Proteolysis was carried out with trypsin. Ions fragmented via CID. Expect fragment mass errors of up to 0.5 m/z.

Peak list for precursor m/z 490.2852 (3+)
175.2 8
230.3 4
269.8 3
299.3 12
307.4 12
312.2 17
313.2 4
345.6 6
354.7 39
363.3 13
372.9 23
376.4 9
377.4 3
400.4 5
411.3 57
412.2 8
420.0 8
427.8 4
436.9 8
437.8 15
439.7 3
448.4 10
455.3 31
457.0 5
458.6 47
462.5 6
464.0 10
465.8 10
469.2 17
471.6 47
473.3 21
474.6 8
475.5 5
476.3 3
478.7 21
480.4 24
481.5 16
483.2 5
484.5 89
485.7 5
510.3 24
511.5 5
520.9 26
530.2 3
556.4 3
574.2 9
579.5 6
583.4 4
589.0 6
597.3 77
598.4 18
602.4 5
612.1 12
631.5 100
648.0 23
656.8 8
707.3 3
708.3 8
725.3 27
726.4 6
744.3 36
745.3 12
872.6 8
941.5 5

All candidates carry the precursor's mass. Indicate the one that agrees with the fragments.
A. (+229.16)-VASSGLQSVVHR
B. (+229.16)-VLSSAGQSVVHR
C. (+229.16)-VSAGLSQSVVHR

A, i.e. (+229.16)-VASSGLQSVVHR. Matched b and y fragment ions: 16 for A, 11 for B and 11 for C.

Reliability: 99%
Interpreted peaks: {"y_1": 175.2, "y_5^2+ or y_8^3+": 299.3, "y_2": 312.2, "y_6^2+": 363.3, "b_6^2+": 372.9, "b_2": 400.4, "y_3": 411.3, "y_3 13C": 412.2, "y_7^2+": 420.0, "b_7-18^2+": 427.8, "b_7^2+": 436.9, "y_8^2+": 448.4, "b_3-18": 469.2, "b_8-18^2+": 471.6, "b_8^2+": 480.4, "prec-18^3+": 484.5, "y_4": 510.3, "y_4 13C": 511.5, "b_9-18^2+": 520.9, "b_4-18": 556.4, "b_4": 574.2, "y_5": 597.3, "y_5 13C": 598.4, "b_5": 631.5, "b_11^2+": 648.0, "y_6": 725.3, "y_6 13C": 726.4, "b_6": 744.3, "b_6 13C": 745.3, "b_7": 872.6}